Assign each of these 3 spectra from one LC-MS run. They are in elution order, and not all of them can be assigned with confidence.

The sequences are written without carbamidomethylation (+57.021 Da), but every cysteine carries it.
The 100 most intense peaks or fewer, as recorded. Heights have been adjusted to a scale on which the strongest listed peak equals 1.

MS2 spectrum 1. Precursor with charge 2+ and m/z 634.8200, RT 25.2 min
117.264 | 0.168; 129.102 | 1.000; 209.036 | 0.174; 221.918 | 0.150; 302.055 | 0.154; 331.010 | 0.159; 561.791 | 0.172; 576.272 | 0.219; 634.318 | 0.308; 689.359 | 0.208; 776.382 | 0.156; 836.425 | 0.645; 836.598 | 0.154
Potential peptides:
1) ESSKFIAENSR selected as M+1 (prob. 90%)
Fragment matches:
| m/z | ion |
|---|---|
| 576.272 | y5 |
| 634.318 | parent^2+ |
| 689.359 | y6 |
| 836.425 | y7 |

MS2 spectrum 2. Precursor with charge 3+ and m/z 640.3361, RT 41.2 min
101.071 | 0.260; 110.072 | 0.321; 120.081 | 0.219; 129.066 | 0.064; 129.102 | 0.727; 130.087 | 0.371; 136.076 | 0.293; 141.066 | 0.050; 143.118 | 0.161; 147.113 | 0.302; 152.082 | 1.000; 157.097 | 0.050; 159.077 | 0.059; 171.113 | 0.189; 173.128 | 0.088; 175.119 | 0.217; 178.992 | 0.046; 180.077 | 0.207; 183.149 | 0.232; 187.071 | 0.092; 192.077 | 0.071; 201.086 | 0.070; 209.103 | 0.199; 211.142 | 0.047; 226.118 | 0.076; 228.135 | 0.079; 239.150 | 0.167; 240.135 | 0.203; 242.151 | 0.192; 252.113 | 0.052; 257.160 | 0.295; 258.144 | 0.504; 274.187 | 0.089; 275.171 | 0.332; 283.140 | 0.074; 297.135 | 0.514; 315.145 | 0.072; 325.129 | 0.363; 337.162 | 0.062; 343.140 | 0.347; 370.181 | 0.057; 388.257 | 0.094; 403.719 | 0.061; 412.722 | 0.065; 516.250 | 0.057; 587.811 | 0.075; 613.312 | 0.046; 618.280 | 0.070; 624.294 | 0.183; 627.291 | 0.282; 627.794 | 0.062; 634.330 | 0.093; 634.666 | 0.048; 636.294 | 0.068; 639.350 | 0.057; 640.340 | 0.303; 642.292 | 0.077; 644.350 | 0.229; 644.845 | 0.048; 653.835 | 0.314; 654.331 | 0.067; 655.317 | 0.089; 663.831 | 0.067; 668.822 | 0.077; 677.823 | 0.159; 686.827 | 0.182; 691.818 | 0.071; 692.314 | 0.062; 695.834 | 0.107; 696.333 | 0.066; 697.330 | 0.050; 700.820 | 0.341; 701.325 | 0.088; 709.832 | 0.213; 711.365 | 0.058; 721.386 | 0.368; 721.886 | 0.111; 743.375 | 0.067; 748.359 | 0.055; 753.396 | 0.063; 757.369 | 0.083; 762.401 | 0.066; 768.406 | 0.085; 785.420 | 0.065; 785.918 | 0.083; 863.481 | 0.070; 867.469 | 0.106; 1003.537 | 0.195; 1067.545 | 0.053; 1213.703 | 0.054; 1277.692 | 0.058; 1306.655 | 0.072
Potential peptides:
1) [+42.0106]-HYGNKPIGM[+15.9949]GGTFIIQK (prob. 90%)
Fragment matches:
| m/z | ion |
|---|---|
| 101.071 | Q immonium |
| 110.072 | H immonium |
| 120.081 | F immonium |
| 129.102 | y1-H2O |
| 130.087 | y1-NH3 |
| 136.076 | Y immonium |
| 141.066 | int(GT-H2O) |
| 143.118 | int(IG-CO) |
| 147.113 | y1 |
| 152.082 | a1 |
| 159.077 | int(GT) |
| 171.113 | int(IG) |
| 180.077 | b1 |
| 242.151 | int(IQ) |
| 257.160 | y2-H2O |
| 258.144 | y2-NH3 |
| 275.171 | y2 |
| 315.145 | a2 |
| 325.129 | b2-H2O |
| 343.140 | b2 |
| 370.181 | b6^2+ |
| 388.257 | y3 |
| 624.294 | b5-H2O |
| 627.291 | b12-H2O^2+ |
| 627.794 | b12-H2O^2+ isotope |
| 634.330 | parent-H2O^3+ |
| 634.666 | parent-H2O^3+ isotope |
| 636.294 | b12^2+ |
| 642.292 | b5 |
| 700.820 | b13-H2O^2+ |
| 701.325 | b13-H2O^2+ isotope |
| 709.832 | b13^2+ |
| 757.369 | b14-H2O^2+ |
| 1067.545 | y10 |
| 1277.692 | y12 |

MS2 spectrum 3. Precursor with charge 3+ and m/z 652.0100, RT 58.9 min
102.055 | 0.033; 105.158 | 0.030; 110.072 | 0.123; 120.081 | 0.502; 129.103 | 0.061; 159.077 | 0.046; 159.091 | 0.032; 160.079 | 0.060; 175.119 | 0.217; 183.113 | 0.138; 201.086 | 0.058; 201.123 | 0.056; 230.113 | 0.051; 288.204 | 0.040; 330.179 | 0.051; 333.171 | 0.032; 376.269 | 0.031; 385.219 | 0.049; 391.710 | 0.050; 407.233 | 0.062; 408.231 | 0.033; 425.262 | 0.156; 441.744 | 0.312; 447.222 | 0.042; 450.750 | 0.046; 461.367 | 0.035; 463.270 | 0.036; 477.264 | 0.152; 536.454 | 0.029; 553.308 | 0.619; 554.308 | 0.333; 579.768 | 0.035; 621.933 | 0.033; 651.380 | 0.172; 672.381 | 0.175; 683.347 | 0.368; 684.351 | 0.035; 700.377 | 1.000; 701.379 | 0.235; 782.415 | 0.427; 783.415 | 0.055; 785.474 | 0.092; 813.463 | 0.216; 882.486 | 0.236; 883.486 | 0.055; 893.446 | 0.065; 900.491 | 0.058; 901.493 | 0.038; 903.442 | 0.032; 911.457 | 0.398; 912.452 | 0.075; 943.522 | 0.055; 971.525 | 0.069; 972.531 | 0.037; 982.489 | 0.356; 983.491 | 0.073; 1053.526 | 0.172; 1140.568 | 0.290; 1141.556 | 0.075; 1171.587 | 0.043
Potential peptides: no peptide assigned

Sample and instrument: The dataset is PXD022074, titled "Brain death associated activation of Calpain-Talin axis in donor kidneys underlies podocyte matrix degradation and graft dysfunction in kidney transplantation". The specimen is from Homo sapiens. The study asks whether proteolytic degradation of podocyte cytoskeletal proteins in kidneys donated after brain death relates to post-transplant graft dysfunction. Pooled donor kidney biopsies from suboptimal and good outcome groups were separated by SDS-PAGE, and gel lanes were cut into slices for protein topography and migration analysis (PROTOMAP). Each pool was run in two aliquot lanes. Sample details: run type: fraction series; material: kidney cortex biopsy, pooled; fraction: gel slice 16. Proteolysis was carried out with trypsin. The instrument used was Q Exactive HF.